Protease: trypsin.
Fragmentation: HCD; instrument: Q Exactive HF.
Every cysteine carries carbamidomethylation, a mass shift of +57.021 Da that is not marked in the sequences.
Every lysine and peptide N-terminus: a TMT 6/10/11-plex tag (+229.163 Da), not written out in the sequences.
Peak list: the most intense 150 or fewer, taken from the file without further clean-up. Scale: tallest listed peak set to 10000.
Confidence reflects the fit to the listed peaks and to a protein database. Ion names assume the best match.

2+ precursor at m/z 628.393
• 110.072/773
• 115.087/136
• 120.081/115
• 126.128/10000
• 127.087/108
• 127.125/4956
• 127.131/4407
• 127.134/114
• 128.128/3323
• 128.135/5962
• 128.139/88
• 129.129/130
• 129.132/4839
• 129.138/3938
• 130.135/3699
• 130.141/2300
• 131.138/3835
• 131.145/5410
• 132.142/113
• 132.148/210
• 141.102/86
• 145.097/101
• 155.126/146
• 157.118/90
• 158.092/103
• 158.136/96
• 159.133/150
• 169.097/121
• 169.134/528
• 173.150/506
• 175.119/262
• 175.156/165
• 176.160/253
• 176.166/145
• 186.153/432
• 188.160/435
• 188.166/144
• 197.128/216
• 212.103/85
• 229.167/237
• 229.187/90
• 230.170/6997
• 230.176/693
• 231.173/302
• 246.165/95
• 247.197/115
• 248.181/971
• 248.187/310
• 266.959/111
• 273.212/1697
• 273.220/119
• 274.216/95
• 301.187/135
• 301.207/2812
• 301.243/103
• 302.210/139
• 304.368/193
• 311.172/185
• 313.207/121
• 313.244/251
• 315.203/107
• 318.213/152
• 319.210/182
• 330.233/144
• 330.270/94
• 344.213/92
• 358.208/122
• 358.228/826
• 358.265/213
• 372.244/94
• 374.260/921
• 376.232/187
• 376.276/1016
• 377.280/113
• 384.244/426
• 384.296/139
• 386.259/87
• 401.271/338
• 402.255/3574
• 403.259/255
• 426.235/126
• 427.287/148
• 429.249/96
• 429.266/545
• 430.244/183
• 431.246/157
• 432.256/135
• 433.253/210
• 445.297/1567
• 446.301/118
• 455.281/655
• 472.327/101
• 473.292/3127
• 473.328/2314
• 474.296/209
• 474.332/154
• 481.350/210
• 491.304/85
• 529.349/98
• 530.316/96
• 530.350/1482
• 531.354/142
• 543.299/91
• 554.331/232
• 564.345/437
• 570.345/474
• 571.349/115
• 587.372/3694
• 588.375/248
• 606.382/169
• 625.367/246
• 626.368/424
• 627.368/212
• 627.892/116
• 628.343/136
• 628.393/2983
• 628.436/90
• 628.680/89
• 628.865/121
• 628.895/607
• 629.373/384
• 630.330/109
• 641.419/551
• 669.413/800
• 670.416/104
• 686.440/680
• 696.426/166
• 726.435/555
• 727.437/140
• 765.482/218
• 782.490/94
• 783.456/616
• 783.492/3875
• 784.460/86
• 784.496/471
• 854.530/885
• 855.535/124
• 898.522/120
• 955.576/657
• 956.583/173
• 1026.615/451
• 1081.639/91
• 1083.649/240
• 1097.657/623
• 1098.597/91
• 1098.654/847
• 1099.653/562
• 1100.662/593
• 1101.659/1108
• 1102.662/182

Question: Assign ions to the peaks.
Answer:
- 376.276: y_1+
- 473.328: y_2+
- 530.350: y_3+
- 587.372: y_4+
- 686.440: y_5+
- 783.492: y_6+
- 854.530: y_7+
- 955.576: y_8+
- 301.207: b_1+
- 402.255: b_2+
- 473.292: b_3+
- 570.345: b_4+
- 669.413: b_5+
- 726.435: b_6+
- 783.456: b_7+
- 358.265: y_1-H2O+
- 384.244: b_2-H2O+
- 455.281: b_3-H2O+
- 273.212: a_1+
- 374.260: a_2+
- 445.297: a_3+
- 641.419: a_5+
- 628.393: precursor++
- 141.102: AP-CO internal
- 169.097: AP internal
- 169.134: PV-CO internal
- 197.128: PV internal
- 212.103: GGP internal
- 311.172: PVGG internal
- 230.170: whole tag
- 126.128: tag reporter
- 127.125: tag reporter
- 127.131: tag reporter
- 127.134: tag reporter
- 128.128: tag reporter
- 128.135: tag reporter
- 128.139: tag reporter
- 129.129: tag reporter
- 129.132: tag reporter
- 129.138: tag reporter
- 130.135: tag reporter
- 130.141: tag reporter
- 131.138: tag reporter
- 131.145: tag reporter
- 132.142: tag reporter isotope
- 132.148: tag reporter isotope
- 231.173: whole tag isotope
- 274.216: a_1+ isotope
- 302.210: b_1+ isotope
- 377.280: y_1+ isotope
- 403.259: b_2+ isotope
- 446.301: a_3+ isotope
- 474.296: b_3+ isotope
- 474.332: y_2+ isotope
- 531.354: y_3+ isotope
- 571.349: b_4+ isotope
- 588.375: y_4+ isotope
- 670.416: b_5+ isotope
- 727.437: b_6+ isotope
- 784.460: b_7+ isotope
- 784.496: y_6+ isotope
- 855.535: y_7+ isotope
- 956.583: y_8+ isotope

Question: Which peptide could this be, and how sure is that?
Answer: ATAPVGGPK
Certainty: 0.99
Other candidates: none

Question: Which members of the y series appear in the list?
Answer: y1, y2, y3, y4, y5, y6, y7 and y8.

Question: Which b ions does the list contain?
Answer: b1, b2, b3, b4, b5, b6 and b7.